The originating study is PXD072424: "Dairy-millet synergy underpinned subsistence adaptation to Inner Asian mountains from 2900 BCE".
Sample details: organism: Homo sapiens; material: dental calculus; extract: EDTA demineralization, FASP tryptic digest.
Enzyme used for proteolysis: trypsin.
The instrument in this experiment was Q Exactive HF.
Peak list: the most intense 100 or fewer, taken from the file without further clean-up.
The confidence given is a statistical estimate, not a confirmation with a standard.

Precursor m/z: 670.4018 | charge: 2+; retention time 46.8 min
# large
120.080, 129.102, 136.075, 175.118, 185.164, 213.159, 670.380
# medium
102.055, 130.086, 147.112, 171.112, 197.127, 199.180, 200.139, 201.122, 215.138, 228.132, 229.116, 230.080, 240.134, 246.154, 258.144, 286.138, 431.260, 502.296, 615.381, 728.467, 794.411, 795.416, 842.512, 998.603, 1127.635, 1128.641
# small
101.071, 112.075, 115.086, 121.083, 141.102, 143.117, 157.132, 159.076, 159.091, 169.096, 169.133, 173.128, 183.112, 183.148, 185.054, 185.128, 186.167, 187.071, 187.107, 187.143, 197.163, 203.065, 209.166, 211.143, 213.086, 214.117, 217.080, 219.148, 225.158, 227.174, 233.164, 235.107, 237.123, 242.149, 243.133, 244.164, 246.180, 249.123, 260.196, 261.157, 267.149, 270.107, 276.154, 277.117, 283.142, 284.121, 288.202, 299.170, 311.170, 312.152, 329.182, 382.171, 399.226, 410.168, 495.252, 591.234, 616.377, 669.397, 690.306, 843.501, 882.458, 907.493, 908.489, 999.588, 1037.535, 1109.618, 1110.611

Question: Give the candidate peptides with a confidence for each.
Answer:
1. LVEGVNILANAVK (near certain)

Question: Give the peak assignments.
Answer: 102.055 E immonium, 129.102 y1-H2O, 130.086 y1-NH3, 147.112 y1, 185.164 a2, 186.167 a2 iso1, 213.159 b2, 246.180 y2, 286.138 internal VEG, 299.170 internal LAN, 399.226 b4, 431.260 y4, 502.296 y5, 615.381 y6, 728.467 y7, 842.512 y8, 998.603 y10, 1109.618 y11-H2O, 1110.611 y11-NH3, 1127.635 y11, 1128.641 y11 iso1

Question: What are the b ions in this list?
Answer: b2 and b4.

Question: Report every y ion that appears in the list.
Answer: y1, y2, y4, y5, y6, y7, y8, y10 and y11.

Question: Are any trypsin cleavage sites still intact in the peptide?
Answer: The peptide contains none.